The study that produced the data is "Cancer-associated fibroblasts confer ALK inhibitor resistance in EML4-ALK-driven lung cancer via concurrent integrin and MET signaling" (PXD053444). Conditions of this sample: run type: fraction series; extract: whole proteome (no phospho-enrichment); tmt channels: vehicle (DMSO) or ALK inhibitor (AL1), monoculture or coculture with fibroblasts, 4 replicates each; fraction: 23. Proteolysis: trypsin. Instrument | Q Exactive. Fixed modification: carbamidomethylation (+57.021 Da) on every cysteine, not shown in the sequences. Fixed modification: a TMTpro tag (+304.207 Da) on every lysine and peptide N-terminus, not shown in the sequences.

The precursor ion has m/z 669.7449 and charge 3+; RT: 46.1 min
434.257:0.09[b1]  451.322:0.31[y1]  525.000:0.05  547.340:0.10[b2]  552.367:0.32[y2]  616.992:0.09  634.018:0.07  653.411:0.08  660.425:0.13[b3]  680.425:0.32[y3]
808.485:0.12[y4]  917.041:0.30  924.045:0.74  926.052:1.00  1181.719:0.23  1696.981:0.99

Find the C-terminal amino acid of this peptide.
Lysine (K)

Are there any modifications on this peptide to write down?
Nope.

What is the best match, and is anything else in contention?
1) ELIRQAALQQTK - secure, 99%

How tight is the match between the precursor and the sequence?
The theoretical value, m/z 669.7451, yields a relative error of -0.2 ppm.